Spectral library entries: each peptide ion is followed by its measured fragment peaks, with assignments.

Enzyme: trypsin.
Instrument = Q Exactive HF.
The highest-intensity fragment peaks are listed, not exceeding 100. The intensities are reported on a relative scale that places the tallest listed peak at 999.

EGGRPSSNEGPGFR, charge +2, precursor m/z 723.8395
120.081 347 F immonium
127.087 45 GP-CO internal
129.102 670
130.086 124
136.063 66
136.075 292
140.081 62
141.102 39
143.118 73
147.113 154
152.057 41
155.081 104 GP internal
156.077 67
157.109 67 y1-H2O
158.093 144 y1-NH3
169.061 106 b2-H2O
169.097 77
171.112 75
172.108 105
173.091 59
173.128 44
175.119 659 y1
177.102 206 GF-CO internal
185.091 77 PS internal
187.072 44 b2
197.103 224
198.087 76
200.138 39
202.084 40
205.097 117 GF internal
212.103 69 GPG internal
216.097 48 a3
218.660 72
223.107 51
226.119 69
226.155 109
230.150 53
237.133 48
240.132 65
244.165 134
250.119 83
254.123 105
271.151 44 GGR internal
273.119 48
278.114 74
283.141 58
305.161 76 y2-NH3
319.141 74
327.206 40
362.189 44
365.154 178
372.198 149 a4
374.168 49
382.184 123 b4-H2O
383.170 40 b4-NH3
384.177 45 b8-H2O++
400.193 504 b4
459.235 196 y4-NH3
476.261 152 y4
516.256 129 y5-NH3
519.225 45
524.246 121 y10++
532.244 44
533.282 684 y5
564.262 66
568.274 39
593.780 45 y11-NH3++
596.339 44
659.318 281 y13++
660.307 56
662.328 41 y6
672.326 39
688.335 64
707.337 43
714.836 417 precursor-H2O++
757.360 73 a8
767.346 41 b8-H2O
776.378 53
777.370 48
780.345 44
785.352 132 b8
845.391 43 y8-H2O
863.400 73 y8
886.397 193 a9
896.388 81 b9-H2O
914.392 287 b9
950.429 186 y9
953.409 45 b10-H2O
964.452 80
965.471 46
971.416 256 b10
1029.473 91 y10-H2O
1030.456 91 y10-NH3
1047.483 999 y10
1125.493 107 b12
1129.531 43
1225.554 40
1244.561 93 a13
1272.553 76 b13
1290.569 46
Estimated confidence: 0.99